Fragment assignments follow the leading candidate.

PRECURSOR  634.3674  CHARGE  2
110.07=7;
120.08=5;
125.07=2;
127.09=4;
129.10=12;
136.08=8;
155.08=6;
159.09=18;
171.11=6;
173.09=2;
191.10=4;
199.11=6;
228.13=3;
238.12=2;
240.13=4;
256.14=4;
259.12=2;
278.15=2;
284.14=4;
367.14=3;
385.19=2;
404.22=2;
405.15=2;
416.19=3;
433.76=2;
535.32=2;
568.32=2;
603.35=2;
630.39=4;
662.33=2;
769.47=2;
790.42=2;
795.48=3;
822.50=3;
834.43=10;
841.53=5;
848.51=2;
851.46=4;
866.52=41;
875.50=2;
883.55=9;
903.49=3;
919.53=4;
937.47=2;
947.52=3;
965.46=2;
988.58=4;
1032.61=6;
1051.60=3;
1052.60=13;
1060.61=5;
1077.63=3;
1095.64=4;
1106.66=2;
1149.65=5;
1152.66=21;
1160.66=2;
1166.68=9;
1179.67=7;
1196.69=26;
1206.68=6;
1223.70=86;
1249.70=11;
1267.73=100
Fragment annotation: 191.10 = y2, 630.39 = y6, 883.55 = y8, 535.32 = y9++, 1166.68 = y10, 199.11 = b2, 385.19 = b3, 851.46 = b7, 1077.63 = b9, 173.09 = y2-H2O, 769.47 = y7-NH3, 866.52 = y8-NH3, 433.76 = y8-NH3++, 1052.60 = y9-NH3, 1149.65 = y10-NH3, 947.52 = b8-NH3, 1060.61 = b9-NH3, 1160.66 = b10-H2O, 171.11 = a2, 1267.73 = prec, 159.09 = immonium W
Best match: TPWPRGRLLTA
Posterior probability: 0.99
PTMs: none
Chemical formula: C58H94N18O14
Calculated mass: 1266.7197 Da
Precursor error: +0.4 ppm
Protein match: Iron-sulfur cluster assembly 2 homolog, mitochondrial (ISCA2, Q86U28)
Order taken from the database: P4-R5, G6-R7, T10-A11

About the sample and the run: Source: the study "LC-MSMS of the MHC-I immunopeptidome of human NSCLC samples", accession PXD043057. The sample analysed here came from Homo sapiens. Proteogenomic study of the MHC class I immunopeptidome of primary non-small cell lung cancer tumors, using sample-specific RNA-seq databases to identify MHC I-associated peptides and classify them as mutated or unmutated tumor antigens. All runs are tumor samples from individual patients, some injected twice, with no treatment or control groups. Recorded for this sample: material: lung tumor tissue; clinical group: non-small cell lung carcinoma; extract: MHC class I immunoprecipitation (W6/32), eluted peptides. Digestion: none; peptides measured without protease treatment. These spectra were measured on orbitrap.